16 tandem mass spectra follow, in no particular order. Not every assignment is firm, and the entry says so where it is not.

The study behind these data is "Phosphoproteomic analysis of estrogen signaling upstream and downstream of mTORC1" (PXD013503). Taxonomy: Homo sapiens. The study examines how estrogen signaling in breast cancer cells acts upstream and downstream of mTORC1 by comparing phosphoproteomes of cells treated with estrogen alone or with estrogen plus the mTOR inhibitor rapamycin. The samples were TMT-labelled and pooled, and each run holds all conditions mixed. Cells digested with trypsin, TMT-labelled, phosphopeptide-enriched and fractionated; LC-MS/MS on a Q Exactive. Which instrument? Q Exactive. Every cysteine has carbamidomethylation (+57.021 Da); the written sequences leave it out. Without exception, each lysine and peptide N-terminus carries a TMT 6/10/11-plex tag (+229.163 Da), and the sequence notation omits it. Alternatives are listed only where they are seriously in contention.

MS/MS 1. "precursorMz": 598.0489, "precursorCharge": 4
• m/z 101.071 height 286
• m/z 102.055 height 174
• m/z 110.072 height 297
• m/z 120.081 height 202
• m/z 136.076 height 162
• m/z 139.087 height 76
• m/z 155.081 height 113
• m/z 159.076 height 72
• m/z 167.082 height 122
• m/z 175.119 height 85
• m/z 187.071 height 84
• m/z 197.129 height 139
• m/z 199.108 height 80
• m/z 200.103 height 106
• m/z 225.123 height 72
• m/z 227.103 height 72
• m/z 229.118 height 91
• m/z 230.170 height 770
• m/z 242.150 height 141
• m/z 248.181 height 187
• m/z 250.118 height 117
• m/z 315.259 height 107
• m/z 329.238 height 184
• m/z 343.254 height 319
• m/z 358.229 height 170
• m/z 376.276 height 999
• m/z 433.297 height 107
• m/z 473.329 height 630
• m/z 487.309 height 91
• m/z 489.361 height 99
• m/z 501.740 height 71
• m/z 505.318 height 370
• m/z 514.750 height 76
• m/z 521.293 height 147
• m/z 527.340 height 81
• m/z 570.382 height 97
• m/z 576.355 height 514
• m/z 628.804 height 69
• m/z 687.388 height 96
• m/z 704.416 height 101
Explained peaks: no ion series assigned
Possible peptides: unknown

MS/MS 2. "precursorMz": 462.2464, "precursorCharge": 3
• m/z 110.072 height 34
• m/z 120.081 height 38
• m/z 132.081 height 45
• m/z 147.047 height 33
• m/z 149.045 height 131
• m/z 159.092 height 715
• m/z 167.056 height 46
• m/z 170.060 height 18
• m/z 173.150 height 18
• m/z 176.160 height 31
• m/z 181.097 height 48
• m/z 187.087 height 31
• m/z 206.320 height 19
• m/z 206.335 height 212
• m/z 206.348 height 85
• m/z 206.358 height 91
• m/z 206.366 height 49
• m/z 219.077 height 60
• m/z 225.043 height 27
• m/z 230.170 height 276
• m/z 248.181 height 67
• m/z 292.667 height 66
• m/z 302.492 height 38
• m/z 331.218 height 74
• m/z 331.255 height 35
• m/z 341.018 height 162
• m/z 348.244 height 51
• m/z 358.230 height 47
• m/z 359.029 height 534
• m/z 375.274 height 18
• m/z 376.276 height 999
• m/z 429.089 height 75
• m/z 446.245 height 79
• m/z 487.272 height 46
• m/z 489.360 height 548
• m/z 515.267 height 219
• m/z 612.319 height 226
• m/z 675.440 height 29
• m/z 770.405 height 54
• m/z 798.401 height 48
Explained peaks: 159.092 [immonium W], 230.170 [intact tag], 331.218 [b1], 376.276 [y1], 446.245 [b2], 489.360 [y2], 515.267 [b3-H3PO4], 612.319 [b4-H3PO4], 675.440 [y3], 798.401 [b5-H3PO4]
Possible peptides:
- TDS[Phospho]PWIK, confident
Calculated mass: 1383.7205 Da
Intensity explained: 59%
Species: Homo sapiens

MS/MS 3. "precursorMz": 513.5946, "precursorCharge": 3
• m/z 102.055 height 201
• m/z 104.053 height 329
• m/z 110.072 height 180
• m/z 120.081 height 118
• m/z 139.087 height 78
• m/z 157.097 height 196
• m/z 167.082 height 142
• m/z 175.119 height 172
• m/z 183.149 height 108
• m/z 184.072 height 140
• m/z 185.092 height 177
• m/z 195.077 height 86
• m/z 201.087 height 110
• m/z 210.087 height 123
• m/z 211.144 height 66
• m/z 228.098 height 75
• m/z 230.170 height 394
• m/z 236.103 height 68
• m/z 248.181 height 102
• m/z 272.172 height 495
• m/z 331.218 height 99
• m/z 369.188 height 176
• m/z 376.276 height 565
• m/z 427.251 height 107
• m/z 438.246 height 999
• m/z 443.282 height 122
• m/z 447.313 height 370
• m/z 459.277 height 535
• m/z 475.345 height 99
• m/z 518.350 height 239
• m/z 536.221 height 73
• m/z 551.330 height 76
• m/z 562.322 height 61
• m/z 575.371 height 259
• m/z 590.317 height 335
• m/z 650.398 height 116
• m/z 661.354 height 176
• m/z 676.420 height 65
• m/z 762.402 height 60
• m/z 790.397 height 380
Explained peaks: no ion series assigned
Possible peptides: unidentified

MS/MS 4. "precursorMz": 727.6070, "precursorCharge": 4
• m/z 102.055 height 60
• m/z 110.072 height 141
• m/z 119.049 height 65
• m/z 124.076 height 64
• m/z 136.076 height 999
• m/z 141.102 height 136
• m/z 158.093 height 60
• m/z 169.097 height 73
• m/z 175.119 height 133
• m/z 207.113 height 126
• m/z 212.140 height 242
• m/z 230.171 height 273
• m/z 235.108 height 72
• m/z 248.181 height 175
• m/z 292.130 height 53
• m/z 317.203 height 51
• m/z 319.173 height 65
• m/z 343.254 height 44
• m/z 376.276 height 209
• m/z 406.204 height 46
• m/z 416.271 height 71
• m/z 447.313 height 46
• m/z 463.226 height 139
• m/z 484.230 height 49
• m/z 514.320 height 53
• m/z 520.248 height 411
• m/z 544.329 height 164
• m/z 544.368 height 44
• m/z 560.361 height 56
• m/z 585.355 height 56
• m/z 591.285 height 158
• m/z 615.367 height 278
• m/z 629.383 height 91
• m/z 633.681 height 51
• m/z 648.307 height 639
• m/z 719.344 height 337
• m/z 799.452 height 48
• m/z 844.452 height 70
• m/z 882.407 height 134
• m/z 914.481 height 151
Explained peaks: no ion series assigned
Possible peptides: not identified

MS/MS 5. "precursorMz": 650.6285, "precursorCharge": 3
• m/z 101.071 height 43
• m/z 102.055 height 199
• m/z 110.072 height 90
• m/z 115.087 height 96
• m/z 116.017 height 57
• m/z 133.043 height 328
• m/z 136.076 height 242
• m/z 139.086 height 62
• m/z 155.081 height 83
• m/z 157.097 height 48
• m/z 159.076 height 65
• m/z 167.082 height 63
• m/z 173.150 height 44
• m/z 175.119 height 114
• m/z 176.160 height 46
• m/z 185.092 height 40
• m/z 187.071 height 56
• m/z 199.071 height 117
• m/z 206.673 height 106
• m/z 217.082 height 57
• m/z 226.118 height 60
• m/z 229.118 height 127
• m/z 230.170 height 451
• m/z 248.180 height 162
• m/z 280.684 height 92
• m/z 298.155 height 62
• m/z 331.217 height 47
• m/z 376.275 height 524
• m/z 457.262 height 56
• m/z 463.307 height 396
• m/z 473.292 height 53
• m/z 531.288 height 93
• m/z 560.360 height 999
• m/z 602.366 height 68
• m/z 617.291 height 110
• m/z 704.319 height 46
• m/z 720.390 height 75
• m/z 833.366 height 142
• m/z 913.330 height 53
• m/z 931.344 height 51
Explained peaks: 102.055 [immonium E], 133.043 [immonium C(cam)], 157.097 [int. PS-CO], 159.076 [int. DA-CO], 167.082 [int. PS-H2O], 185.092 [int. PS], 187.071 [int. DA], 199.071 [int. SE-H2O], 217.082 [int. SE], 229.118 [int. LD], 230.170 [intact tag], 280.684 [y3²⁺], 331.217 [b1], 376.275 [y1], 457.262 [b3-H3PO4], 463.307 [y2], 560.360 [y3], 617.291 [b4-H3PO4], 704.319 [b5-H3PO4], 720.390 [y4], 833.366 [b6-H3PO4], 913.330 [b6-H2O], 931.344 [b6]
Possible peptides:
- TGS[Phospho]CSELDACPSK, probable
- TGSCS[Phospho]ELDACPSK, unlikely
Calculated mass: 1948.8677 Da
Intensity explained: 74%
Species: Homo sapiens

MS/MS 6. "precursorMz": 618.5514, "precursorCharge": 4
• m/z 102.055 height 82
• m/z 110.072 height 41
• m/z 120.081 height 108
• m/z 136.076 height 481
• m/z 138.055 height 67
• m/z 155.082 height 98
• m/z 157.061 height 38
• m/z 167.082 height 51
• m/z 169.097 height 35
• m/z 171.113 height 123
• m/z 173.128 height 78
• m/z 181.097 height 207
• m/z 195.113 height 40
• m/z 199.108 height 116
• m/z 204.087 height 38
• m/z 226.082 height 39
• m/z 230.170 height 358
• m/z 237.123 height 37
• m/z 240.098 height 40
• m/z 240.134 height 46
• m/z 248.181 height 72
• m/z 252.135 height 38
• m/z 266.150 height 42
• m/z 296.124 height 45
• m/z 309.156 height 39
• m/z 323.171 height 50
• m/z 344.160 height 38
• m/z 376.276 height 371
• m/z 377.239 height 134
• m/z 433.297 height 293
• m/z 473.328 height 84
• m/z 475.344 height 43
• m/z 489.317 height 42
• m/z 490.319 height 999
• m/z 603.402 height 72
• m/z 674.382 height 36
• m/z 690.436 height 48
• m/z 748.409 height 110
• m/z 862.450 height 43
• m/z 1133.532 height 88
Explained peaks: no ion series assigned
Possible peptides: unknown

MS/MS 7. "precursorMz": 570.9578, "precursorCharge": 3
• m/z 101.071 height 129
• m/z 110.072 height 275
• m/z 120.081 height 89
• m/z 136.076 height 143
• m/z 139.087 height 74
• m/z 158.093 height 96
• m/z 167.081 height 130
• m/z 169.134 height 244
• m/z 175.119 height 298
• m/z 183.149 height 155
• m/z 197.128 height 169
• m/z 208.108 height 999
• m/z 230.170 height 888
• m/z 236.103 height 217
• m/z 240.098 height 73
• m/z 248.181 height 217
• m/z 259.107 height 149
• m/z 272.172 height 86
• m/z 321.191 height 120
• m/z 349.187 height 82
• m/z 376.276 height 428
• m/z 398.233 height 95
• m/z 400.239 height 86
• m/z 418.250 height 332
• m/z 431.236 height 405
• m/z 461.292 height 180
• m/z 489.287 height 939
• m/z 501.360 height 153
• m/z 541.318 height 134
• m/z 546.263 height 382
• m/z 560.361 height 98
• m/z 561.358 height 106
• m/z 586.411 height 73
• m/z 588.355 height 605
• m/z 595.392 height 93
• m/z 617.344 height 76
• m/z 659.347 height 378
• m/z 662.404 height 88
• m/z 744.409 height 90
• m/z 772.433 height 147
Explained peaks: 101.071 [immonium Q], 158.093 [y1-NH3], 175.119 [y1], 230.170 [intact tag], 400.239 [b2-H2O], 418.250 [b2], 431.236 [y3], 461.292 [a3], 489.287 [b3], 546.263 [y4], 560.361 [a4], 588.355 [b4], 659.347 [y5], 744.409 [b6-H3PO4], 772.433 [y6]
Possible peptides:
- TSAVSS[Phospho]PLLDQQR, probable
- TSAVS[Phospho]SPLLDQQR, unlikely
Calculated mass: 1709.8552 Da
Intensity explained: 53%
Species: Homo sapiens

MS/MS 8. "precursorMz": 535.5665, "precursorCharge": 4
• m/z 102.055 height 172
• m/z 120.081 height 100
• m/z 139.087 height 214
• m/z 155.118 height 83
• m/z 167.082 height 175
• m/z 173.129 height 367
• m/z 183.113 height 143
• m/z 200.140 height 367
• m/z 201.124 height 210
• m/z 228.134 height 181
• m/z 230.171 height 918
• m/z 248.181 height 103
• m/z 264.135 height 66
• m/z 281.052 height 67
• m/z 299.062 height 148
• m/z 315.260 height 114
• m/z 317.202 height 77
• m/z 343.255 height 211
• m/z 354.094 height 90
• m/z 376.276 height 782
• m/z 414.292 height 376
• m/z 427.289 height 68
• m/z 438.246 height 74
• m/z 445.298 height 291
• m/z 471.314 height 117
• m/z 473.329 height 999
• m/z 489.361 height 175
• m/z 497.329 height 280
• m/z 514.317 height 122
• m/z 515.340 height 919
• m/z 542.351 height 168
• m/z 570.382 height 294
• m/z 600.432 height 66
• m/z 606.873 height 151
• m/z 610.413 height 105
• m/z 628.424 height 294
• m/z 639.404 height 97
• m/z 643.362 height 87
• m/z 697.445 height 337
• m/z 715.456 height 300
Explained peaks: no ion series assigned
Possible peptides: not identified

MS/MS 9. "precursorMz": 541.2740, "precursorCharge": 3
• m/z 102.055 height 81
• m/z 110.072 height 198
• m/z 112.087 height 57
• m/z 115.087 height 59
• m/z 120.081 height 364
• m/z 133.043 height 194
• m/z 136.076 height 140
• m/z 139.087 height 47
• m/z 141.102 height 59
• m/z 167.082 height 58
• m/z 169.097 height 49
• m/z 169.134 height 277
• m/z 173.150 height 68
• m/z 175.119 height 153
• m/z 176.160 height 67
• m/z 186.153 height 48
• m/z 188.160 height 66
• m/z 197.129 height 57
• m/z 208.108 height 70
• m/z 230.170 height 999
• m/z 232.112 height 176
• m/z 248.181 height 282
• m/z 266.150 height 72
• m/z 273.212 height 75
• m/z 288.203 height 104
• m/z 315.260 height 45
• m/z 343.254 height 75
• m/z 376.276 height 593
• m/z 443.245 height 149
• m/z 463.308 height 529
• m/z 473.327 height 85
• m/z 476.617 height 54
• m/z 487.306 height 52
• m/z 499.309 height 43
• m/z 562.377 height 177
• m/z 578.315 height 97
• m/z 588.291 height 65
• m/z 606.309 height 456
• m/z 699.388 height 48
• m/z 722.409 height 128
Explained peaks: 133.043 [immonium C(cam)], 136.076 [immonium Y], 230.170 [intact tag], 376.276 [y1], 443.245 [b3-H3PO4], 463.308 [y2], 562.377 [y3], 606.309 [b4-H3PO4], 722.409 [y4]
Possible peptides:
- GSS[Phospho]YPVCVSK, likely
- GS[Phospho]SYPVCVSK, unlikely
Species: Homo sapiens

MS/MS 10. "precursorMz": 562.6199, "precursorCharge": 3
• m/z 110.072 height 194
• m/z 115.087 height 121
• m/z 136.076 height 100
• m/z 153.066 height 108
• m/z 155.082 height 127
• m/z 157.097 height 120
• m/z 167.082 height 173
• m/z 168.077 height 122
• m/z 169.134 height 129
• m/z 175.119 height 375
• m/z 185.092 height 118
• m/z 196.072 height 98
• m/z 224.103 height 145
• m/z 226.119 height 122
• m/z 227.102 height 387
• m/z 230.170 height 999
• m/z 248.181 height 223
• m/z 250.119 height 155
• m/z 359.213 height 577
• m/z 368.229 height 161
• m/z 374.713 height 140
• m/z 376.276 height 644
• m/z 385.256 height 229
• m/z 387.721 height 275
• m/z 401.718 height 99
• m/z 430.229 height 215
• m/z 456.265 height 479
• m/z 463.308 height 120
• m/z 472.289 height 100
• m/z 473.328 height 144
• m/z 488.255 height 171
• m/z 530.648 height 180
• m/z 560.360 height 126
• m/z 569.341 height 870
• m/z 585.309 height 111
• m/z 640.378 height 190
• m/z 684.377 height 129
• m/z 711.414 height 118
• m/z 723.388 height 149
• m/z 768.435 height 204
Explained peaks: 175.119 [y1], 226.119 [int. PGA], 230.170 [intact tag], 359.213 [b1], 368.229 [y3-NH3], 385.256 [y3], 456.265 [b2], 472.289 [y4], 569.341 [y5], 640.378 [y6], 711.414 [y7], 723.388 [b5-H3PO4], 768.435 [y8]
Possible peptides:
- EPPTS[Phospho]PGAAPSPLR, probable
- EPPT[Phospho]SPGAAPSPLR, unlikely
Calculated mass: 1684.8388 Da
Intensity explained: 49%
Species: Homo sapiens

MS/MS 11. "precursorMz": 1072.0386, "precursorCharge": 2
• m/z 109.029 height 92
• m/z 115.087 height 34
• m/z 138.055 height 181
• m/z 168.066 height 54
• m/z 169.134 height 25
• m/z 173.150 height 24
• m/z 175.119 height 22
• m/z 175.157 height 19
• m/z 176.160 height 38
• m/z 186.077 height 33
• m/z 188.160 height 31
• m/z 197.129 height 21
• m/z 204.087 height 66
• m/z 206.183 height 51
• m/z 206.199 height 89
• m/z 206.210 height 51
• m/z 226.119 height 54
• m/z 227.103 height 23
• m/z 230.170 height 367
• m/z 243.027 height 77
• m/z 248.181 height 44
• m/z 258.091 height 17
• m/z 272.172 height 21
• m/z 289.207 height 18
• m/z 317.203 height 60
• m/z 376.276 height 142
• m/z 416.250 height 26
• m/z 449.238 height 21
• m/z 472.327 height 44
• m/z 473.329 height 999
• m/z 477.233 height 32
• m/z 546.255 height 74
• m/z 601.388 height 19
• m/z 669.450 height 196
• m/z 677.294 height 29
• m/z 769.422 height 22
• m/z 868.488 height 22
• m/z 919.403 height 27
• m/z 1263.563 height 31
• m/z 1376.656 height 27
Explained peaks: 169.134 [int. PV-CO], 197.129 [int. PV], 230.170 [intact tag], 289.207 [a1], 317.203 [b1], 376.276 [y1], 449.238 [a2], 473.329 [y2], 477.233 [b2], 546.255 [b3-H3PO4], 669.450 [y4], 677.294 [b4-H3PO4], 919.403 [b6-H3PO4], 1263.563 [b10-H3PO4], 1376.656 [b11-H3PO4]
Possible peptides:
- SCS[Phospho]MNQLSSGIPVPK, probable
- SCSMNQLS[Phospho]SGIPVPK, unlikely
Calculated mass: 2142.0620 Da
Intensity explained: 64%
Species: Homo sapiens

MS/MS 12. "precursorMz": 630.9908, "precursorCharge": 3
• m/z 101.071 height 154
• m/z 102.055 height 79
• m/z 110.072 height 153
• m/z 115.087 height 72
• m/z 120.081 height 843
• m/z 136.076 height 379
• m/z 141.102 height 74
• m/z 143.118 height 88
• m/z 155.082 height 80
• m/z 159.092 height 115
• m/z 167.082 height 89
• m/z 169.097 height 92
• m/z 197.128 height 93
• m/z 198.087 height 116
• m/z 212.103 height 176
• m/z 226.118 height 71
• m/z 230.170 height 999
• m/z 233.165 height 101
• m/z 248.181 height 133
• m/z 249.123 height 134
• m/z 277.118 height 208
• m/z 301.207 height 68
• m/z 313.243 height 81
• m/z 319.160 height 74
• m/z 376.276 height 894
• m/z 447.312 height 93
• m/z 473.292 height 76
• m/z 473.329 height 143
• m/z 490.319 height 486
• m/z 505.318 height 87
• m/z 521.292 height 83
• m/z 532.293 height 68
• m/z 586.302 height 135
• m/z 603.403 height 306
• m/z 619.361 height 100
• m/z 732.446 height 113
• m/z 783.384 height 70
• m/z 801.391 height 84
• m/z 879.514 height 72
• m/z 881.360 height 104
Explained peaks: 101.071 [immonium Q], 102.055 [immonium E], 120.081 [immonium F], 230.170 [intact tag], 249.123 [int. FE-CO], 277.118 [int. FE], 301.207 [b1], 376.276 [y1], 473.292 [y2-NH3], 490.319 [y2], 586.302 [b4-H3PO4], 603.403 [y3], 732.446 [y4], 801.391 [b6-H3PO4], 879.514 [y5], 881.360 [b6-H2O]
Possible peptides:
- ASS[Phospho]ESQIFELNK, possible
- AS[Phospho]SESQIFELNK, unlikely
- ASSES[Phospho]QIFELNK, unlikely
Species: Homo sapiens

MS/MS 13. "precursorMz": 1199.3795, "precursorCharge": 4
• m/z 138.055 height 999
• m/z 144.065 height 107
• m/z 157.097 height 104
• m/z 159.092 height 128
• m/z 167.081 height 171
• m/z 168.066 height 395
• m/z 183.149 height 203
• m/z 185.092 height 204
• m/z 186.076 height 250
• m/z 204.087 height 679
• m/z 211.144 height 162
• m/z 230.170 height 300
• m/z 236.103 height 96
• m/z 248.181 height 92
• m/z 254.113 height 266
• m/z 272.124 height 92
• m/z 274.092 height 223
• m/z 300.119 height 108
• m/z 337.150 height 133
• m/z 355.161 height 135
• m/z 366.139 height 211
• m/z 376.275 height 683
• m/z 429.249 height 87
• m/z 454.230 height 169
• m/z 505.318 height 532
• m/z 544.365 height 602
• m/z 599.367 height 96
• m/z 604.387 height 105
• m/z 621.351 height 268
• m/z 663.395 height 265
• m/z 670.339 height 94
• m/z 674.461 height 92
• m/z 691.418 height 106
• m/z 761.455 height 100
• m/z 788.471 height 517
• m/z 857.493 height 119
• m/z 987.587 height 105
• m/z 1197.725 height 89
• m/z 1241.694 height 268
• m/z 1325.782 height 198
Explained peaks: no ion series assigned
Possible peptides: no peptide assigned

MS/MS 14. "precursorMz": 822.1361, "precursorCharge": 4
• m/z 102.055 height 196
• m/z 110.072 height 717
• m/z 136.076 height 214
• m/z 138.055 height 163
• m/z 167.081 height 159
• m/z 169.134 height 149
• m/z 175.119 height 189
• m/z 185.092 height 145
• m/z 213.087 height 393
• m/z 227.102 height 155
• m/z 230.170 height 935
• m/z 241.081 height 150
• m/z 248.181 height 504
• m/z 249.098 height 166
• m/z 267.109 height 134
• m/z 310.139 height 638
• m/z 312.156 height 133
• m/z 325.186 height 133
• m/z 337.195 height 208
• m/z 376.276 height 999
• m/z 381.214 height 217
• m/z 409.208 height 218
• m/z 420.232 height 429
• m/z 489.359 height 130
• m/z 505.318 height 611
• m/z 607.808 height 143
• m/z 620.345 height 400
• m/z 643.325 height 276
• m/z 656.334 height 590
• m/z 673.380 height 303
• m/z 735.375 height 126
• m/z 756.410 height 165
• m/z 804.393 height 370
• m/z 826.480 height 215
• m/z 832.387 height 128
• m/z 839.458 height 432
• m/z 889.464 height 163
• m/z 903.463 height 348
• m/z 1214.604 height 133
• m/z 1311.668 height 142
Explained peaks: no ion series assigned
Possible peptides: not identified

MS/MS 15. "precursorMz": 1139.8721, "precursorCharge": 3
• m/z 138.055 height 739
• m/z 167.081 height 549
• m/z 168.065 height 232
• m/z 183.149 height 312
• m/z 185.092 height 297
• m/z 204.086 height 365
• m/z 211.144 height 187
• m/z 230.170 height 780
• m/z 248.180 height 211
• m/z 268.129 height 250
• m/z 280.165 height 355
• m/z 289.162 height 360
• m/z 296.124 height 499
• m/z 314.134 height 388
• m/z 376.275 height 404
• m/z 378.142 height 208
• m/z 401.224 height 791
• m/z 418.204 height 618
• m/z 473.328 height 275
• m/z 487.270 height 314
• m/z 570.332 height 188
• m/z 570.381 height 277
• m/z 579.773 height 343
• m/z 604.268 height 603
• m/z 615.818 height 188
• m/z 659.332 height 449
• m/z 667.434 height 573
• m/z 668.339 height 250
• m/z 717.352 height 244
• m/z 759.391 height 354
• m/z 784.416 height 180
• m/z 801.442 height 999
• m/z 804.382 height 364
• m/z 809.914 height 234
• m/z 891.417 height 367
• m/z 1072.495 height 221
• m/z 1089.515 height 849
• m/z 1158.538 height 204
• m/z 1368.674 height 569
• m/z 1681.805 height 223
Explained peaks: no ion series assigned
Possible peptides: no peptide assigned

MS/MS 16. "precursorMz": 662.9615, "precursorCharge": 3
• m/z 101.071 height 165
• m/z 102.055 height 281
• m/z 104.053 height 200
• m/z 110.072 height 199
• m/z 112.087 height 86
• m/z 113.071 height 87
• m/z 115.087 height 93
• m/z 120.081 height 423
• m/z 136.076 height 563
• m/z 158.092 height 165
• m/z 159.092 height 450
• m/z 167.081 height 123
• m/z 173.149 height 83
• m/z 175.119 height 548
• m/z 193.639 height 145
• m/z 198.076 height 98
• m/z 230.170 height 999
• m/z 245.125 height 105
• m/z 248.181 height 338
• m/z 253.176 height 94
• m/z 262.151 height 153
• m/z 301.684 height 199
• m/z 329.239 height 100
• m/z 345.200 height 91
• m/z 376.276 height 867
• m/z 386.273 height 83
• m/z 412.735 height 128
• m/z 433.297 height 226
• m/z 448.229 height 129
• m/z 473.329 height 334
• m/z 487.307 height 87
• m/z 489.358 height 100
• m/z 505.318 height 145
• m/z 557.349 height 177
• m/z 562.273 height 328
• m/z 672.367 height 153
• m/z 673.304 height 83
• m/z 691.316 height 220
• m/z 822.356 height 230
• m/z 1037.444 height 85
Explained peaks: 101.071 [immonium Q], 102.055 [immonium E], 104.053 [immonium M], 112.087 [immonium R-NH3], 120.081 [immonium F], 136.076 [immonium Y], 158.092 [y1-NH3], 159.092 [immonium W], 175.119 [y1], 193.639 [b1²⁺], 230.170 [intact tag], 245.125 [y2-NH3], 262.151 [y2], 301.684 [b3-H3PO4²⁺], 345.200 [b4-H3PO4²⁺], 386.273 [b1], 448.229 [y3], 562.273 [y4], 673.304 [y5-H2O], 691.316 [y5], 822.356 [y6]
Possible peptides:
- RFS[Phospho]SYSQMENWSR, probable
- RFSS[Phospho]YSQMENWSR, unlikely
Calculated mass: 1985.8658 Da
Intensity explained: 62%
Species: Homo sapiens